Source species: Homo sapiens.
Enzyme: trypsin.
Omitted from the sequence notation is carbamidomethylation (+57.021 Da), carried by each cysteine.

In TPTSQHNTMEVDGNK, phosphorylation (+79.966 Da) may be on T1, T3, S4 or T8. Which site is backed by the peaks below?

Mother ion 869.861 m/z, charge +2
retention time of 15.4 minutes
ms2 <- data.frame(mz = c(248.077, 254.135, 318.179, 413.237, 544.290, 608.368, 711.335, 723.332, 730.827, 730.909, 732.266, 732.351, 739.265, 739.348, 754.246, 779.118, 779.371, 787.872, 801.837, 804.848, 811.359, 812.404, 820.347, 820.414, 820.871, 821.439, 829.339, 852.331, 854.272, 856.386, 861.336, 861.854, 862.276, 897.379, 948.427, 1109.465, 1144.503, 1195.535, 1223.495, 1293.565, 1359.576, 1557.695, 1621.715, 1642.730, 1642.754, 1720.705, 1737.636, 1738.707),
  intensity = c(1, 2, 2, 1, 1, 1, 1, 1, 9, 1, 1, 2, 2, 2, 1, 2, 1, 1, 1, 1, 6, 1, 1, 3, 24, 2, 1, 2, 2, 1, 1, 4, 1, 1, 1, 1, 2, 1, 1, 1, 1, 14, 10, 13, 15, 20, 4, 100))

Site = T1; peptide = T[Phospho]PTSQHNTMEVDGNK. Checked against y13^2 at 730.827 and y14 at 1557.695: T1 fits, no fit for T3. For y13^2 at 730.827, y12 at 1359.576 and y14 at 1557.695, T1 gives a match and placement on S4 gives none. y13^2 at 730.827, y10 at 1144.503 and y14 at 1557.695 can be explained by T1 but not by T8.

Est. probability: 99%
What each peak is: parent at 1738.71 | parent-H3PO4^2 at 820.87 | y14 at 1557.70 | y13^2 at 730.83 | y3 at 318.18 | y10 at 1144.50 | parent-NH3^2 at 861.34 | b10-H3PO4 at 1109.47 | b6 at 732.27 | y12 at 1359.58